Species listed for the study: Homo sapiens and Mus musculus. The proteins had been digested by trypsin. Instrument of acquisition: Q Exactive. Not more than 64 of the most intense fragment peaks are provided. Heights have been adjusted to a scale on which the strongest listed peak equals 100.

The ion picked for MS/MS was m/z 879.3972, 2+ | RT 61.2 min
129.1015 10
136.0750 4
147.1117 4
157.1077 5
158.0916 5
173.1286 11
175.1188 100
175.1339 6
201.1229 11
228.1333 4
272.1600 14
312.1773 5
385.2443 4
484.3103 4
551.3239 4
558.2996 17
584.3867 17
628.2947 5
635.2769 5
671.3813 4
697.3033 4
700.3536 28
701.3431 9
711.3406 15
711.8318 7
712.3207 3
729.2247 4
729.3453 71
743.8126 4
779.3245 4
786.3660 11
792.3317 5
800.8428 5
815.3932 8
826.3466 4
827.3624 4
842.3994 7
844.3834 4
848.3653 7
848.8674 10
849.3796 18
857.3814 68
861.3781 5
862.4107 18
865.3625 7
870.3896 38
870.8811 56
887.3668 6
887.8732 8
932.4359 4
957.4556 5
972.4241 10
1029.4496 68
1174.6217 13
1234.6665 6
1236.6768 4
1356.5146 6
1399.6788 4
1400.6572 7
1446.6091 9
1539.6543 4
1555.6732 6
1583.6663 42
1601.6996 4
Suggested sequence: TVAIYSEQDTGQMHR with a sodium ion in place of a proton (+21.982 Da) (unlocalised) (90%)
Source protein: Pyruvate carboxylase, mitochondrial (PC, P11498)
Measured neutral mass: 1756.780 Da
Marked peaks: 175.1188 (y1); 729.3453 (y6); 1029.4496 (b9); 870.8811 (p-NH3++); 1583.6663 (b14); 870.3896 (p-H2O++); 711.3406 (y6-H2O); 272.1600 (b3); 201.1229 (b2); 786.3660 (b7); 173.1286 (a2); 972.4241 (y8); 1446.6091 (b13); 1356.5146 (y11-NH3); 1555.6732 (a14); 628.2947 (y5); 312.1773 (y2); 792.3317 (b14++); 157.1077 (y1-H2O); 158.0916 (y1-NH3); 136.0750 (Imm-Y); 827.3624 (y7-NH3); 1539.6543 (y13-H2O); 385.2443 (b4); 779.3245 (y13++); 844.3834 (y7); 743.8126 (y12++); 826.3466 (y7-H2O); 712.3207 (y6-NH3)